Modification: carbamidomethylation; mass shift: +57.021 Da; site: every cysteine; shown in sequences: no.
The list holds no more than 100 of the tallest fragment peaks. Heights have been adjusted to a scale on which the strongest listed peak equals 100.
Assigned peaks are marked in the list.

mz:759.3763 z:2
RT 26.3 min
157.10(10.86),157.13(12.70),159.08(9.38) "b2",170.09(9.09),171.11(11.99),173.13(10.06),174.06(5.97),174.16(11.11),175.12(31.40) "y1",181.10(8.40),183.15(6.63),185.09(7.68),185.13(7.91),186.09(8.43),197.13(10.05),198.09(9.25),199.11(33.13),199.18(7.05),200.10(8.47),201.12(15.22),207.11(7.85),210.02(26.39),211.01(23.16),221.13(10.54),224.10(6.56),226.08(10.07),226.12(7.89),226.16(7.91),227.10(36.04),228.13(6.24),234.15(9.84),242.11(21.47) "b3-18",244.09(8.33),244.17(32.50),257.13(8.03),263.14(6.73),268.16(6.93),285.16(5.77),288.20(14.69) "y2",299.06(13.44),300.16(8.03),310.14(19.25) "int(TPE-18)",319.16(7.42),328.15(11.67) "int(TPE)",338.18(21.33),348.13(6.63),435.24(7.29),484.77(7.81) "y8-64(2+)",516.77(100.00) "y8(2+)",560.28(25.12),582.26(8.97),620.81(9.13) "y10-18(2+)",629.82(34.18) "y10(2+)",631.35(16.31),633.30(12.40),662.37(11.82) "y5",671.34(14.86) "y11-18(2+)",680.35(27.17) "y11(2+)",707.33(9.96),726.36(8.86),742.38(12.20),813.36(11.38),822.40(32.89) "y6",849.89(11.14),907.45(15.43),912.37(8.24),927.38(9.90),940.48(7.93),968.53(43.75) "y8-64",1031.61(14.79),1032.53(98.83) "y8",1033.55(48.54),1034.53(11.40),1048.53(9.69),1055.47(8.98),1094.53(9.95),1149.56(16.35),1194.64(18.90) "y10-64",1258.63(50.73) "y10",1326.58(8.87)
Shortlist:
#1 ASTPEPLCQVM[+15.9949]LR, firm, 99%
PTMs: oxidation on M11 | Mass error: +0.2 ppm | Order taken from the database: A1-S2, P4-E5, P6-L7, Q9-M11

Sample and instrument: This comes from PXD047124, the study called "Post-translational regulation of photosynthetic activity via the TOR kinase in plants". The sample derives from Nicotiana benthamiana. Experimental condition: material: leaf; treatment: biotin labelling; time: 2 h; extract: streptavidin enrichment of biotinylated proteins. Proteins were cut into peptides with trypsin. Peptides were fragmented with HCD and the spectra were recorded on Q Exactive.